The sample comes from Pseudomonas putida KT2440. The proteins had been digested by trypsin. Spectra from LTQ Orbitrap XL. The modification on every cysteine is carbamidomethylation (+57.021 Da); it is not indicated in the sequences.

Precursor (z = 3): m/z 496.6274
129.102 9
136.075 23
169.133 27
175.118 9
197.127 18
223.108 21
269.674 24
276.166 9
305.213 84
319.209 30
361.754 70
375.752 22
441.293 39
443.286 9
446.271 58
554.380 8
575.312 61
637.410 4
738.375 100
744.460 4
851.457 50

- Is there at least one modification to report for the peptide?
  Modifications to report: none.

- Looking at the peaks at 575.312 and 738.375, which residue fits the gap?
  Observed difference: 163.063. Matching residue: tyrosine (Y). Residue mass: 163.063.

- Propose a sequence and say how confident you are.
  RGVKPVLYEGLTR
Reliability: confident

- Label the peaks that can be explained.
  - 738.375: y6
- 575.312: y5
- 446.271: y4
- 851.457: y7
- 441.293: b4
- 319.209: b6(2+)
- 169.133: internal PV-28
- 269.674: b5(2+)
- 136.075: Imm-Y
- 375.752: b7(2+)
- 197.127: internal PV
- 175.118: y1
- 276.166: y2
- 637.410: b6

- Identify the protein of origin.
  Branched-chain amino acid ABC transporter, periplasmic amino acid-binding protein (BraC-like) (PP_4867, Q88DF8), residues 192 to 204.

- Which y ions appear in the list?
  y1, y2, y4, y5, y6 and y7.

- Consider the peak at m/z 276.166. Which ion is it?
  m/z: 276.166 | Ion: y2 | Description: the last 2 residues (TR), charge 1+

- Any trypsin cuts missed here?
  1, namely after R1.